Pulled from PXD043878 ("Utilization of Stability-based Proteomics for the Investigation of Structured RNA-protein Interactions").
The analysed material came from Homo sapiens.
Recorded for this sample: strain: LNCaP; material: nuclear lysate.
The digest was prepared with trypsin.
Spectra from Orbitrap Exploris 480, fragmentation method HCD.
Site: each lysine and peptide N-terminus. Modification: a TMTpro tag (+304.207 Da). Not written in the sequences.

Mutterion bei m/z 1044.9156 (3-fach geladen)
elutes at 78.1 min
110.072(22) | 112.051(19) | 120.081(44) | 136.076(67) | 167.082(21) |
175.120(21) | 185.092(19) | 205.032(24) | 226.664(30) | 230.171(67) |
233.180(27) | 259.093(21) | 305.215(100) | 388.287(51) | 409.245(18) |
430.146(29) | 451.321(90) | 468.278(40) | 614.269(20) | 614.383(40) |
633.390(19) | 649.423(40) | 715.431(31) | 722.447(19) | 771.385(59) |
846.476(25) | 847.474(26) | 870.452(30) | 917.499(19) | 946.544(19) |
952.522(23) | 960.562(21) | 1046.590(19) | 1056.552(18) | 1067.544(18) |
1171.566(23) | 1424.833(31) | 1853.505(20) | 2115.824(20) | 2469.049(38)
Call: YSTDVSVDEVKALASLMTYK, 0.99
Precursor error: +0.1 ppm
Intensity explained: 42%
Bond coverage: 9 of 19
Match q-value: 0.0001
Order not fixed by the main ion series: S2-D4, S6-V7, D8-A14, S15-L16
Peaks accounted for:
- tag ion, 305.215
- y_1+, 451.321
- immonium Y, 136.076
- b_4+, 771.385
- b_1+, 468.278
- y_2+, 614.383
- y_3+, 715.431
- b_5+, 870.452
- y_4+ 13C, 847.474
- y_4+, 846.476
- y_6+, 1046.590
- b_7+, 1056.552